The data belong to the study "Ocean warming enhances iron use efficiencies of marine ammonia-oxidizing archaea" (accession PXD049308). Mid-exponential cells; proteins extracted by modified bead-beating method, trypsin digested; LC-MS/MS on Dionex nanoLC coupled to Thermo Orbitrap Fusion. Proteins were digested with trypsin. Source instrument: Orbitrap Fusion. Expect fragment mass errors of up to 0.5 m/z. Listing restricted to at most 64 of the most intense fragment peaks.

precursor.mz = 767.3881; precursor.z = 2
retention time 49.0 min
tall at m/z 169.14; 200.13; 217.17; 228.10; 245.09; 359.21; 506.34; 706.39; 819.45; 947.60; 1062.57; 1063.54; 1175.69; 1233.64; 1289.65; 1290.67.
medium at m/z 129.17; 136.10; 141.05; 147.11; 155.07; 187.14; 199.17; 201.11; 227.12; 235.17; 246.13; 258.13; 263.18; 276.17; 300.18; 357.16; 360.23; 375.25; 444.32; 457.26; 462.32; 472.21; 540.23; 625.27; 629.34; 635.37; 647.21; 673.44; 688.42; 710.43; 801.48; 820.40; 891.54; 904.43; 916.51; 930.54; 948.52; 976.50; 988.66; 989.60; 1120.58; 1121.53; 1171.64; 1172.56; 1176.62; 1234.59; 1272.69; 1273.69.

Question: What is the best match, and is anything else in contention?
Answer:
1) LMNLDQIAEMVEK [0.99]

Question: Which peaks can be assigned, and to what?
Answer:
y1+ +K 147.11
y2+ +E 276.17
y3+ +V 375.25
y4+ +M 506.34
y5+ +E 635.37
y6+ +A 706.39
y7+ +I 819.45
y8+ +Q 947.60
y9+ +D 1062.57
y10+ +L 1175.69
y11+ +N 1289.65
b2+ +LM 245.09
b3+ +N 359.21
b4+ +L 472.21
y1-H2O+ 129.17
y6-H2O+ 688.42
y7-H2O+ 801.48
y8-NH3+ 930.54
y11-NH3+ 1272.69
b2-H2O+ 227.12
a2+ 217.17
a4+ 444.32
b3+ M+1 360.23
y7+ M+1 820.40
y8+ M+1 948.52
y9+ M+1 1063.54
y10+ M+1 1176.62
y11-NH3+ M+1 1273.69
y11+ M+1 1290.67

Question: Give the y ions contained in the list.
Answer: y1, y2, y3, y4, y5, y6, y7, y8, y9, y10 and y11.

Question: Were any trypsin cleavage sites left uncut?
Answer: None were missed.

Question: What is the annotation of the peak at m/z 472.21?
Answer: m/z 472.21 corresponds to b4+, i.e. the first 4 residues (LMNL), charge 1+.

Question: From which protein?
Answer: Glutamyl-tRNA reductase (hemA, A9A1Z3), residues 293 to 305.